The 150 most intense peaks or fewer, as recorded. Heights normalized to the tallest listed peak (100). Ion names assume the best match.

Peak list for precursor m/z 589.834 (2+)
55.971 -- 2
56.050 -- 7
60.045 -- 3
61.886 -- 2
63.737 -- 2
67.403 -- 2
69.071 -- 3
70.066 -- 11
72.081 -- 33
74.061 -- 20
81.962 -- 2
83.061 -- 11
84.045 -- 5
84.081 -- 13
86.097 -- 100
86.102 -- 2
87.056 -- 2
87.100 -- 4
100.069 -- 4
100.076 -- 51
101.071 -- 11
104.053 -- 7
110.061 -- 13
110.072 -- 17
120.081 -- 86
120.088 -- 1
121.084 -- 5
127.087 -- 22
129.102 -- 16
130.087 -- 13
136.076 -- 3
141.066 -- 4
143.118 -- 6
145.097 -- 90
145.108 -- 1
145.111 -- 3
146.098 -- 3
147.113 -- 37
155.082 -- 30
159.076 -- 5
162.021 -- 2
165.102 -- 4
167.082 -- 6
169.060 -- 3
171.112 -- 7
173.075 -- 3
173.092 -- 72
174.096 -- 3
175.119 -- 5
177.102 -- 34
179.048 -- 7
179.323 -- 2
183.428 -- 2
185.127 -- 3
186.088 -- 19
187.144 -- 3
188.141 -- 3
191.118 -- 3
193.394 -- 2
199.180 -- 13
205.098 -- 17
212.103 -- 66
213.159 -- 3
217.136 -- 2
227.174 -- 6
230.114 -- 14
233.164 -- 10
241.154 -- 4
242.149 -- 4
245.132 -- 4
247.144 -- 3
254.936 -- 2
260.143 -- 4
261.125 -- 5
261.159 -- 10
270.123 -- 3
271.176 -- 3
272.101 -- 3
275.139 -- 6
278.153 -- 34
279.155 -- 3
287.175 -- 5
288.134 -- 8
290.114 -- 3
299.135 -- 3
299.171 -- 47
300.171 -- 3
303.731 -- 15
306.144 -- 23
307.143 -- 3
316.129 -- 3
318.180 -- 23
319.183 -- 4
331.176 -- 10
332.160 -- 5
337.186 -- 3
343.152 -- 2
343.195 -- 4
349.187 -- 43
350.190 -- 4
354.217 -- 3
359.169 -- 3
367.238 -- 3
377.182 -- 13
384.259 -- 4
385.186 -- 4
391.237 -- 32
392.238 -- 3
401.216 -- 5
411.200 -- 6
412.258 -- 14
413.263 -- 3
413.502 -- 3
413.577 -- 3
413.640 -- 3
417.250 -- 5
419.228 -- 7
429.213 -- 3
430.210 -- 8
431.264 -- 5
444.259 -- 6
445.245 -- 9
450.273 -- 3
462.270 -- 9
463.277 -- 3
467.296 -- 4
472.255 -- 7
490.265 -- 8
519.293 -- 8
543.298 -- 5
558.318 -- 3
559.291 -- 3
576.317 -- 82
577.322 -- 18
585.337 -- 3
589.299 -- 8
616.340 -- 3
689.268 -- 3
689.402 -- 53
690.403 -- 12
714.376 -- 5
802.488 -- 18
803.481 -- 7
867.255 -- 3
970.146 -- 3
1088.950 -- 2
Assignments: y1 +K 147.113, y2 +M 278.153, y3 +L 391.237, y4 +Q 519.293, y5 +G 576.317, y6 +I 689.402, y7 +L 802.488, b2 +AT 173.092, b3 +G 230.114, b4 +F 377.182, b5 +L 490.265, y1-18 129.102, y1-17 130.087, y2-18 260.143, y2-17 261.125, y5-17 559.291, b2-18 155.082, b3-18 212.103, b4-18 359.169, b5-18 472.255, b6-18 585.337, a2 145.097, a4 349.187, a5 462.270, int. TG-18 141.066, int. IG-28 143.118, int. TG 159.076, int. IG 171.112, int. GF-28 177.102, int. GQ 186.088, int. LI-28 199.180, int. GF 205.098, int. LM-28 217.136, int. LI 227.174, int. FL-28 233.164, int. QL 242.149, int. LM 245.132, int. FL 261.159, int. TGF-18 288.134, int. IGQ 299.171, int. TGF 306.144, int. GFL 318.180, int. LIGQ 412.258, int. TGFL 419.228, int. GQLM 430.210, int. GFLI 431.264, immonium T 74.061, immonium Q-17 84.045, immonium K-17 84.081, immonium L/I 86.097, immonium Q 101.071, immonium M 104.053, immonium F 120.081, immonium L/I M+1 87.100, immonium F M+1 121.084, a2 M+1 146.098, b2 M+1 174.096, y2 M+1 279.155, int. GFL M+1 319.183, a4 M+1 350.190, y3 M+1 392.238, int. LIGQ M+1 413.263, a5 M+1 463.277, y5 M+1 577.322, y6 M+1 690.403
Candidates:
* ATGFLIGQLMK, 99%
Modifications: none; Matched intensity: 74%; Cleavages seen: 9 of 10; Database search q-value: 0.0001; From protein: Aspartyl/glutamyl-tRNA(Asn/Gln) amidotransferase subunit B (gatB, A0ABN9YS00); Position in protein: 451-461; Taxon: Fructobacillus tropaeoli; Measured neutral mass: 1177.653 Da; Order taken from the database: A1-T2

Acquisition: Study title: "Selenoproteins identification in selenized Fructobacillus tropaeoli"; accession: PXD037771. Sample species: Fructobacillus tropaeoli. Conditions of this sample: strain: CRL 2034; material: cell-free extract; medium: MRSf; time: 24 h growth; extract: size-exclusion chromatography selenium peak fraction, trypsin digest. The protease used was trypsin. Instrument = Q Exactive HF; fragmentation = HCD.